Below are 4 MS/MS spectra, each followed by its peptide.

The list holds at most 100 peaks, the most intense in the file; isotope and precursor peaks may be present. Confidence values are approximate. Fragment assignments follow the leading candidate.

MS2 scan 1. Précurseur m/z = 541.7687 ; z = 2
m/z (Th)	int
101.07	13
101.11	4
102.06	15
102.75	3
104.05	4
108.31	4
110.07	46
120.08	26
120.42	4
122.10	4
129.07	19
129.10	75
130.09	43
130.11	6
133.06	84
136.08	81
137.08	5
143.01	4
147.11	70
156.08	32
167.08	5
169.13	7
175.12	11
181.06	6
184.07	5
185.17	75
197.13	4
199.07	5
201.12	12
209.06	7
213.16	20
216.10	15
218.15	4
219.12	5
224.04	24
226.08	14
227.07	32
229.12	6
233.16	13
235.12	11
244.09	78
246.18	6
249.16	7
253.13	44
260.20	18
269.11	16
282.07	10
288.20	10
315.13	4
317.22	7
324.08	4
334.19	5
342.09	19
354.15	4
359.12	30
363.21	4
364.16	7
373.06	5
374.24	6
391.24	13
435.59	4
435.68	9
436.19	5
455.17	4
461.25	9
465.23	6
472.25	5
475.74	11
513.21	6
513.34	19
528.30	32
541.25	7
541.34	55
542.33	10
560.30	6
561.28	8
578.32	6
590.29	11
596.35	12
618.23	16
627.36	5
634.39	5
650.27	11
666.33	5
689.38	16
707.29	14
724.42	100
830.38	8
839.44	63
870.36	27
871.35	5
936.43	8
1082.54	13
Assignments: 147.11 = y1 +K; 260.20 = y2 +L; 391.24 = y3 +M; 528.30 = y4 +H; 627.36 = y5 +V; 724.42 = y6 +P; 839.44 = y7 +D; 244.09 = b2 +DQ; 359.12 = b3 +D; 936.43 = b8; 129.10 = y1-H2O; 130.09 = y1-NH3; 475.74 = y8-NH3(2+); 226.08 = b2-H2O; 227.07 = b2-NH3; 342.09 = b3-NH3; 216.10 = a2; 334.19 = internal PVH; 465.23 = internal PVHM; 101.07 = imm. Q; 101.11 = imm. K; 104.05 = imm. M; 110.07 = imm. H; 130.11 = y1-H2O 13C
Proposed peptide: DQDPVHMLK (99%)
PTMs: none | Theoretical neutral mass: 1081.5226 Da

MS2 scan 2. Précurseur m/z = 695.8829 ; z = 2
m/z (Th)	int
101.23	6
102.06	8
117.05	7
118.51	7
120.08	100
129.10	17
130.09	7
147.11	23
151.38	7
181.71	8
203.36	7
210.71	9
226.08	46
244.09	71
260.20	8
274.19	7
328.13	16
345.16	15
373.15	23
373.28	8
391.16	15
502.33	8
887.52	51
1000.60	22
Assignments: 147.11 = y1 +K; 260.20 = y2 +L; 373.28 = y3 +L; 502.33 = y4 +E; 887.52 = y8; 1000.60 = y9 +L; 244.09 = b2 +EN; 391.16 = b3 +F; 129.10 = y1-H2O; 130.09 = y1-NH3; 226.08 = b2-H2O; 373.15 = b3-H2O; 102.06 = a1; 120.08 = imm. F
Proposed peptide: ENFLSGLQELLK (99%)
PTMs: none | Theoretical neutral mass: 1389.7504 Da

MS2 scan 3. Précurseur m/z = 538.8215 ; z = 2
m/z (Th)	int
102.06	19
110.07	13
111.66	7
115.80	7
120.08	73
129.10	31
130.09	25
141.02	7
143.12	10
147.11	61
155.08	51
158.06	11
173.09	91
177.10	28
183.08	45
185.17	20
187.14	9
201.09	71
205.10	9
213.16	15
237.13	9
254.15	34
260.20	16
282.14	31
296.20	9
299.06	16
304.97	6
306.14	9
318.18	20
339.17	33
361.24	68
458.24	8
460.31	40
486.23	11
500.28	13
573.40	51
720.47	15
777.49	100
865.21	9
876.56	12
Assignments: 147.11 = y1 +K; 260.20 = y2 +I; 361.24 = y3 +T; 460.31 = y4 +V; 573.40 = y5 +L; 720.47 = y6 +F; 777.49 = y7 +G; 876.56 = y8 +V; 201.09 = b2 +EA; 129.10 = y1-H2O; 130.09 = y1-NH3; 183.08 = b2-H2O; 282.14 = b3-H2O; 339.17 = b4-H2O; 486.23 = b5-H2O; 102.06 = a1; 173.09 = a2; 177.10 = internal GF-CO; 185.17 = internal LV-CO; 205.10 = internal GF; 213.16 = internal LV; 318.18 = internal GFL; 120.08 = imm. F
Proposed peptide: EAVGFLVTIK (99%)
PTMs: none | Theoretical neutral mass: 1075.6277 Da

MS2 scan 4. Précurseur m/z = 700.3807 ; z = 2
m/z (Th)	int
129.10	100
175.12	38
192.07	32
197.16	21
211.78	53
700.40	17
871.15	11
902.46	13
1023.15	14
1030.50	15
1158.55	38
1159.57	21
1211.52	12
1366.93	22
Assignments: 175.12 = y1 +R; 902.46 = y7; 1030.50 = y8 +Q; 1158.55 = y9 +Q
Proposed peptide: KIQQLEQEVER (90%)
PTMs: none | Theoretical neutral mass: 1398.7467 Da

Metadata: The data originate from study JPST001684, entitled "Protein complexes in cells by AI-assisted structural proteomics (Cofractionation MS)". The origin of the sample is Bacillus subtilis subsp. subtilis str. 168. Digestion protease: trypsin. MS used: Q Exactive.